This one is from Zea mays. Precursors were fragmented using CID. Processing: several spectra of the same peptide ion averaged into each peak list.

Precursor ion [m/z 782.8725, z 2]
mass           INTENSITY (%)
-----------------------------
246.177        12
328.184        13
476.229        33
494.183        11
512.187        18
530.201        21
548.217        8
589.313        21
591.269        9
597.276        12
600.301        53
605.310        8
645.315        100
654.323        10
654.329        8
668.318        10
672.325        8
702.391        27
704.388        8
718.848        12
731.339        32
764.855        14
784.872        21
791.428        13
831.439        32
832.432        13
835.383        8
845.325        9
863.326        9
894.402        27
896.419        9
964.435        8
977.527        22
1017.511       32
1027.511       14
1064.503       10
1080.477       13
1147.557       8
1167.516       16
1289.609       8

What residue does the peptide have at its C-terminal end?
K, that is, lysine.

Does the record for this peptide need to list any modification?
Yes. Mods: deamidation on N10.

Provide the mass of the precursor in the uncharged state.
It comes to 1563.730 Da, via (m/z − 1.00728) × 2.

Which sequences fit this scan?
ETTSEWELLN(deam)DVK (near certain)

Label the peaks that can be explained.
m/z 246.177: y2
m/z 476.229: y4
m/z 530.201: b5-18
m/z 548.217: b5
m/z 589.313: y5
m/z 702.391: y6
m/z 831.439: y7
m/z 832.432: y7 M+1
m/z 845.325: b7-18
m/z 863.326: b7
m/z 1017.511: y8

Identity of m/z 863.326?
m/z 863.326, ion b7, the first 7 residues (ETTSEWE), charge 1+.